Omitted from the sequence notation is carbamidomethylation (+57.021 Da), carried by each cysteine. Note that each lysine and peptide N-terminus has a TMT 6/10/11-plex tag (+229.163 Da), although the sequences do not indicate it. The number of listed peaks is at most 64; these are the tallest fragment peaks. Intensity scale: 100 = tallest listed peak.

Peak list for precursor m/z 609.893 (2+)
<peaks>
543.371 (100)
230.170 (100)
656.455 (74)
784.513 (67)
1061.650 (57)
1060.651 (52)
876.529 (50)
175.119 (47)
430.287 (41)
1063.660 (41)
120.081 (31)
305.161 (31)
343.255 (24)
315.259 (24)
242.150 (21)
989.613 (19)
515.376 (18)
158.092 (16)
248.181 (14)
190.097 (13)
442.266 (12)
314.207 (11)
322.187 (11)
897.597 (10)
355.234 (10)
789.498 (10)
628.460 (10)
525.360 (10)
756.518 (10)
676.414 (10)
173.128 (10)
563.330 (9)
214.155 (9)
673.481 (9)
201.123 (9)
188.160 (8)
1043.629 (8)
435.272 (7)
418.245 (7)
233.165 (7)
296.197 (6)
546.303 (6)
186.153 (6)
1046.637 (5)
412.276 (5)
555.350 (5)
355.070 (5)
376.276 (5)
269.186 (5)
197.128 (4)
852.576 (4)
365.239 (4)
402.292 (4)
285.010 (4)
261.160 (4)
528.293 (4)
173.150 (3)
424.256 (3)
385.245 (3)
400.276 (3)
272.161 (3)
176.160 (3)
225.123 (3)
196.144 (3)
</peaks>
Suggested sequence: ISLIQIFR (confident)
Modified residues: only the fixed ones
Molecular formula: C55[13C]4H100N13[15N]O13
Bonds covered: 7 of 7
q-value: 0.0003
Source protein: Pre-mRNA-processing-splicing factor 8 (Prpf8, G3V6H2)
Species: Rattus norvegicus
Observed mass: 1217.771 Da
Order not shown by the fragments: none
Fragment ions:
immonium F	120.08
y1-NH3	158.09
internal SL-CO	173.13
y1	175.12
internal SL	201.12
internal IQ-CO	214.16
whole tag	230.17
internal IF-CO	233.17
internal IQ	242.15
internal IF	261.16
internal SLI-H2O	296.20
y2-NH3	305.16
internal SLI	314.21
a1	315.26
y2	322.19
b1	343.26
internal LIQ	355.23
a2	402.29
b2-H2O	412.28
y3-NH3	418.25
b2	430.29
y3	435.27
internal SLIQ	442.27
a3	515.38
b3-H2O	525.36
b3	543.37
y4-NH3	546.30
y4	563.33
a4	628.46
b4	656.46
y5	676.41
a5	756.52
b5	784.51
y6	789.50
y7	876.53
b6	897.60

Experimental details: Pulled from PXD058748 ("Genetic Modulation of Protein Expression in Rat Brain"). The sample comes from Rattus norvegicus. The proteins underwent trypsin digestion. The measurements used Orbitrap Fusion as the mass spectrometer and HCD for fragmentation.